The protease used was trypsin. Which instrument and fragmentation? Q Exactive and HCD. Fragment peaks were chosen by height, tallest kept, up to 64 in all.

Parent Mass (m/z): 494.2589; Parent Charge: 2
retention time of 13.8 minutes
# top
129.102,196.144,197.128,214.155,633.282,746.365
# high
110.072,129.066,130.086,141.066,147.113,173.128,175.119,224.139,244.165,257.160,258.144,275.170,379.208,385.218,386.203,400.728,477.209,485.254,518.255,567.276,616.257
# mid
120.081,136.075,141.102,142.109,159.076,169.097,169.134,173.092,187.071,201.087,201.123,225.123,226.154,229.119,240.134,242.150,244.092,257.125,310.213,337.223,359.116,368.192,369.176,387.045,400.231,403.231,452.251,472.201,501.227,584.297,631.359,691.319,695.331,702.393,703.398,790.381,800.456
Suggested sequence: QLIDDQQK
Assignment confidence: 0.99
Mods: none; Chemical formula: C41H70N12O16; Monoisotopic mass: 986.5033 Da; Error: -0.0 ppm; Intensity explained: 57%; Measured neutral mass: 986.503 Da
Assignments:
| m/z | ion |
|---|---|
| 129.10 | y1-18 |
| 130.09 | y1-17 |
| 147.11 | y1 |
| 201.12 | ID-28 internal |
| 214.16 | a2 |
| 224.14 | b2-18 |
| 225.12 | b2-17 |
| 229.12 | ID internal |
| 242.15 | b2 |
| 244.09 | DQ internal |
| 257.13 | QQ internal |
| 257.16 | y2-18 |
| 258.14 | y2-17 |
| 275.17 | y2 |
| 337.22 | b3-18 |
| 359.12 | DDQ internal |
| 385.22 | y3-18 |
| 386.20 | y3-17 |
| 403.23 | y3 |
| 452.25 | b4-18 |
| 472.20 | IDDQ internal |
| 485.25 | p-18(2+) |
| 501.23 | y4-17 |
| 518.26 | y4 |
| 567.28 | b5-18 |
| 616.26 | y5-17 |
| 633.28 | y5 |
| 695.33 | b6-18 |
| 746.37 | y6 |